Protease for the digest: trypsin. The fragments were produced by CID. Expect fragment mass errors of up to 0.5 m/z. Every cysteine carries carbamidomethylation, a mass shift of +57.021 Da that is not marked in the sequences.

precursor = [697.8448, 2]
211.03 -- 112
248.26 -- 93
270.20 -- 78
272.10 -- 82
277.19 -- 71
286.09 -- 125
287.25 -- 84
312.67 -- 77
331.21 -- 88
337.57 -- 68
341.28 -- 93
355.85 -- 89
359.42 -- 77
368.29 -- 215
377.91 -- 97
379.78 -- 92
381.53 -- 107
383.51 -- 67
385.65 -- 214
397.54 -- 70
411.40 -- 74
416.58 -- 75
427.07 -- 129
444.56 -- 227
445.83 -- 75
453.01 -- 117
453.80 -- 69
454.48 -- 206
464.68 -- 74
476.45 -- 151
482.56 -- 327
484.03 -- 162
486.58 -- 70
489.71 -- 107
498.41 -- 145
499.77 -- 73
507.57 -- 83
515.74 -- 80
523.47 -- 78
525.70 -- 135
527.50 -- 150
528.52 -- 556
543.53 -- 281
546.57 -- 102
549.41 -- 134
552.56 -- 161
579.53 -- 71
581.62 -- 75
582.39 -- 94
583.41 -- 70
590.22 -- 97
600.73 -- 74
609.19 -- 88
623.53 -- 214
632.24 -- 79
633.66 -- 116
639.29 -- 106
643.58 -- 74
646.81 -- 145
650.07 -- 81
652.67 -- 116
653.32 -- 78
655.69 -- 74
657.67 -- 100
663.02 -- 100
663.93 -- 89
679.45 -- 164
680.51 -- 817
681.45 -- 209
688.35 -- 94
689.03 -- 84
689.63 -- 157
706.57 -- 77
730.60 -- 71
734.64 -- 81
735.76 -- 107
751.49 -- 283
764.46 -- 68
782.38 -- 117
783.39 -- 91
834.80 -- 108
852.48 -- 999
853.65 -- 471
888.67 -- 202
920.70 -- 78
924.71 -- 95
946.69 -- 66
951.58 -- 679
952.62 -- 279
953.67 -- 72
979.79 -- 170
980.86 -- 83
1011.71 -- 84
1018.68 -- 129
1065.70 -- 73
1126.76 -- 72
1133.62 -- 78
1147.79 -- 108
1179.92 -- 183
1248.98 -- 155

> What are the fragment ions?
248.26,y2
476.45,y4
623.53,y5
751.49,y6
852.48,y7
427.07,y7^2
951.58,y8
331.21,b4
444.56,b5
543.53,b6
1018.68,b10
1147.79,b11
359.42,y3-H2O
416.58,a5
689.03,precursor-H2O^2
853.65,y7 M+1
952.62,y8 M+1

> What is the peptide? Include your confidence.
ASDGLVTQM[Oxidation]VETK
Match confidence: near certain
Other possibilities: none

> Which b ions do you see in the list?
b4, b5, b6, b10 and b11.

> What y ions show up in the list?
y2, y4, y5, y6, y7 and y8.